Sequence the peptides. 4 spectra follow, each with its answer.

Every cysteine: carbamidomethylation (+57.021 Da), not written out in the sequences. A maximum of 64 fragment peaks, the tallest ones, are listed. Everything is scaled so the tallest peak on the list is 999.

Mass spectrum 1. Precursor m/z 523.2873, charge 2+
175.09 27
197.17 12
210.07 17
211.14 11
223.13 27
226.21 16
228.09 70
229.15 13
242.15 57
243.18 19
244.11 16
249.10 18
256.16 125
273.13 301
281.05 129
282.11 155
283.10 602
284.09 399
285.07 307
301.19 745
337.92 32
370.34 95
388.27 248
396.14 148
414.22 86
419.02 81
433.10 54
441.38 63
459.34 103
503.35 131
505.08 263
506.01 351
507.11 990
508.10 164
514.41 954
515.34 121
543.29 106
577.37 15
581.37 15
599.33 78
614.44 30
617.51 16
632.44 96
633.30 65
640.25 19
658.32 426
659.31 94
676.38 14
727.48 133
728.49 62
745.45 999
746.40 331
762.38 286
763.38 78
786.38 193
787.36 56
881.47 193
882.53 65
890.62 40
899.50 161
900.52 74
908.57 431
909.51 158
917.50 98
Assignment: HYLEDKLK, 99%
Interpreted peaks: 242.15 (y2-H2O) | 273.13 (a2) | 283.10 (b2-H2O) | 301.19 (b2) | 370.34 (y3-H2O) | 388.27 (y3) | 396.14 (b3-H2O) | 414.22 (b3) | 503.35 (y4) | 514.41 (p-H2O^2) | 543.29 (b4) | 614.44 (y5-H2O) | 632.44 (y5) | 640.25 (b5-H2O) | 658.32 (b5) | 659.31 (b5 13C) | 727.48 (y6-H2O) | 745.45 (y6) | 746.40 (y6 13C) | 786.38 (b6) | 787.36 (b6 13C) | 881.47 (b7-H2O) | 890.62 (y7-H2O) | 899.50 (b7) | 900.52 (b7 13C) | 908.57 (y7) | 909.51 (y7 13C)

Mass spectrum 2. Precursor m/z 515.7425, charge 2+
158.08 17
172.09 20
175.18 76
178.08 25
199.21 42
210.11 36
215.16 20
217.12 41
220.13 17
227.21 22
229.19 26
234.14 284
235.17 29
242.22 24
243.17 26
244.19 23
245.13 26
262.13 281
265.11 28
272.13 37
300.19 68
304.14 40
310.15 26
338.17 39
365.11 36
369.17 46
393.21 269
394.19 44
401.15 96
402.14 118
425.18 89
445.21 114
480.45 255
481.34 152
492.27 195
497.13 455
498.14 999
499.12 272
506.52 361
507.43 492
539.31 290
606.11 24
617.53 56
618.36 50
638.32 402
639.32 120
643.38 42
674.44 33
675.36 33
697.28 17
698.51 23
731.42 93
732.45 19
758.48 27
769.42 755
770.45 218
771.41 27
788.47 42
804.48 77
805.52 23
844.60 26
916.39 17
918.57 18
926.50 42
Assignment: NFMVNSYR, 99%
Interpreted peaks: 175.18 (y1) | 234.14 (a2) | 245.13 (b2-NH3) | 262.13 (b2) | 338.17 (y2) | 365.11 (a3) | 393.21 (b3) | 394.19 (b3 13C) | 425.18 (y3) | 492.27 (b4) | 506.52 (p-H2O^2) | 539.31 (y4) | 638.32 (y5) | 639.32 (y5 13C) | 769.42 (y6) | 770.45 (y6 13C)

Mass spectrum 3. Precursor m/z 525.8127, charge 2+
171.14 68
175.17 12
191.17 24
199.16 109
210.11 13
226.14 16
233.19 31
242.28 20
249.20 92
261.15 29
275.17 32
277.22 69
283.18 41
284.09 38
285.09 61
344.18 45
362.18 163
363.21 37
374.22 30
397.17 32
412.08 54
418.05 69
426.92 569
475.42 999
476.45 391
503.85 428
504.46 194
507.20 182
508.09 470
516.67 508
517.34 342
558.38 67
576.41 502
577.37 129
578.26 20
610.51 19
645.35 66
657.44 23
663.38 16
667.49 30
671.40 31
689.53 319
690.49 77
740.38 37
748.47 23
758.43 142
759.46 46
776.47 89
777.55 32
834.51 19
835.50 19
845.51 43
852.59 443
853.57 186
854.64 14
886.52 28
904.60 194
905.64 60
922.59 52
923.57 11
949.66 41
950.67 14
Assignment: TPYLTSLKK, 99%
Interpreted peaks: 171.14 (a2) | 199.16 (b2) | 275.17 (y2) | 344.18 (b3-H2O) | 362.18 (b3) | 363.21 (b3 13C) | 426.92 (y7^2) | 475.42 (y4) | 476.45 (y4 13C) | 516.67 (p-H2O^2) | 576.41 (y5) | 577.37 (y5 13C) | 645.35 (b6-H2O) | 663.38 (b6) | 689.53 (y6) | 690.49 (y6 13C) | 748.47 (a7) | 758.43 (b7-H2O) | 759.46 (b7-H2O 13C) | 776.47 (b7) | 777.55 (b7 13C) | 852.59 (y7) | 853.57 (y7 13C) | 886.52 (b8-H2O) | 904.60 (b8) | 905.64 (b8 13C) | 949.66 (y8) | 950.67 (y8 13C)

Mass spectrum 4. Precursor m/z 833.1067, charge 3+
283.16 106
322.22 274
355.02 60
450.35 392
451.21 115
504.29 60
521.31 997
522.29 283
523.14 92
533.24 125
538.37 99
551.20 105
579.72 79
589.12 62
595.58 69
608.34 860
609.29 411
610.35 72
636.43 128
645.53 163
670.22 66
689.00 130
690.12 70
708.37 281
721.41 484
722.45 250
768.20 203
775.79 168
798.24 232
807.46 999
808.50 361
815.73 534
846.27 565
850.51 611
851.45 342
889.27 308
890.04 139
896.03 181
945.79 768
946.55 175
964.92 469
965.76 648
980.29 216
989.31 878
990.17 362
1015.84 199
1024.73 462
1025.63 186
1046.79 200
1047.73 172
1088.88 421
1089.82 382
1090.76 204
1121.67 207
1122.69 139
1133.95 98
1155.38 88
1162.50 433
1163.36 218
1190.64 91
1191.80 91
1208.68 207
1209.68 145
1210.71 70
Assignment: GEHISAIVPGQSISGTLELSAQFR, 99%
Interpreted peaks: 322.22 (y2) | 355.02 (b7^2) | 450.35 (y3) | 451.21 (y3 13C) | 504.29 (y4-NH3) | 521.31 (y4) | 522.29 (y4 13C) | 579.72 (b12-H2O^2) | 589.12 (b12^2) | 608.34 (y5) | 609.29 (y5 13C) | 636.43 (b13-H2O^2) | 645.53 (b13^2) | 689.00 (b14^2) | 708.37 (b7) | 721.41 (y6) | 722.45 (y6 13C) | 768.20 (b16^2) | 807.46 (b8) | 808.50 (b8 13C) | 846.27 (y16^2) | 850.51 (y7) | 851.45 (y7 13C) | 889.27 (b18^2) | 945.79 (b19^2) | 980.29 (b20-H2O^2) | 989.31 (b20^2) | 1024.73 (b21^2) | 1088.88 (b22^2) | 1121.67 (y10) | 1122.69 (y10 13C) | 1162.50 (b23^2) | 1190.64 (y11-H2O) | 1208.68 (y11) | 1209.68 (y11 13C)

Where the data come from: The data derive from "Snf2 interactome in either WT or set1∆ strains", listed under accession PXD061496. The origin of the sample is Saccharomyces cerevisiae. The protease used was trypsin. Instrument = Orbitrap Fusion. The fragment scans are low resolution (about ±0.5 m/z).